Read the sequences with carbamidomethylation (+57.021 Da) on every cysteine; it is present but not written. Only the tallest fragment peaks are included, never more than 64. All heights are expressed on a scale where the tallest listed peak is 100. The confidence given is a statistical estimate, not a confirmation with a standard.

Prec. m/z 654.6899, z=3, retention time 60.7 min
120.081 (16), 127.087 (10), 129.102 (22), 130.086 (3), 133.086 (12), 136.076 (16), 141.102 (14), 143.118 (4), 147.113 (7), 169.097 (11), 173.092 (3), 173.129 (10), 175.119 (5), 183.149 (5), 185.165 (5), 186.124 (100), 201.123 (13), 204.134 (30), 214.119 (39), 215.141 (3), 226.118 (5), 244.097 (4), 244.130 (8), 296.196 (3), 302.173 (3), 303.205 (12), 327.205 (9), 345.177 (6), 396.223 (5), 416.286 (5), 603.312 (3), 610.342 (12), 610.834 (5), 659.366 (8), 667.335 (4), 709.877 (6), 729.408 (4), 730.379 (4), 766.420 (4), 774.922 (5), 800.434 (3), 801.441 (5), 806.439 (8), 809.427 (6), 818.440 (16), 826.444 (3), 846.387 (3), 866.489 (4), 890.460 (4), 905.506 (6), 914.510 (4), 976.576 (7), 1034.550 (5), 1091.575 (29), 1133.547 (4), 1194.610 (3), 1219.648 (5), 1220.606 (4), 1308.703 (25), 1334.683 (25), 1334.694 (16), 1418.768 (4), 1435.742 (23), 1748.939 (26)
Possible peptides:
- NVLSLTN(deam)KGEVFNELVGK [0.99]
Modified residues: deamidation on N7
Formula: C87H144N22O29
Mass error: +0.5 ppm
Explained intensity: 66%
Bond coverage: 15 of 17
Protein match: Integrin beta-1 (ITGB1, P05556)
Location: 221-238
Organism: Homo sapiens
Order not fixed by the main ion series: N1-V2, N13-E14
Ions assigned:
120.081 16 imm(F)
127.087 10 n/a
129.102 22 y1-H2O
130.086 3 y1-NH3
133.086 12 n/a
136.076 16 n/a
141.102 14 n/a
143.118 4 n/a
147.113 7 y1
169.097 11 n/a
173.092 3 n/a
173.129 10 int(LS-CO)
175.119 5 n/a
183.149 5 n/a
185.165 5 n/a
186.124 100 a2
201.123 13 int(LS)
204.134 30 y2
214.119 39 b2
215.141 3 n/a
226.118 5 n/a
244.097 4 n/a
244.130 8 int(N(deam)K)
296.196 3 n/a
302.173 3 int(SLT)
303.205 12 y3
327.205 9 b3
345.177 6 int(TN(deam)K)
396.223 5 b4-H2O
416.286 5 y4
603.312 3 n/a
610.342 12 y11^2
610.834 5 n/a
659.366 8 y6
667.335 4 n/a
709.877 6 n/a
729.408 4 n/a
730.379 4 n/a
766.420 4 n/a
774.922 5 y14^2
800.434 3 n/a
801.441 5 n/a
806.439 8 y7
809.427 6 y15-H2O^2
818.440 16 y15^2
826.444 3 n/a
846.387 3 n/a
866.489 4 n/a
890.460 4 n/a
905.506 6 y8
914.510 4 n/a
976.576 7 n/a
1034.550 5 y9
1091.575 29 y10
1133.547 4 n/a
1194.610 3 n/a
1219.648 5 n/a
1220.606 4 n/a
1308.703 25 n/a
1334.683 25 n/a
1334.694 16 y12
1418.768 4 n/a
1435.742 23 y13
1748.939 26 y16

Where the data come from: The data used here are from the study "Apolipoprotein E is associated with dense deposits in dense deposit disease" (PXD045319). Material from Homo sapiens was analysed. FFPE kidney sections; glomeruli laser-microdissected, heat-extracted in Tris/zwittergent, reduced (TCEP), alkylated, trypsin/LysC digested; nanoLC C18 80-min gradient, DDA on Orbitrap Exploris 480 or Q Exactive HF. Recorded for this sample: material: laser-microdissected glomeruli (FFPE kidney biopsy). The peptides come from proteins digested with trypsin.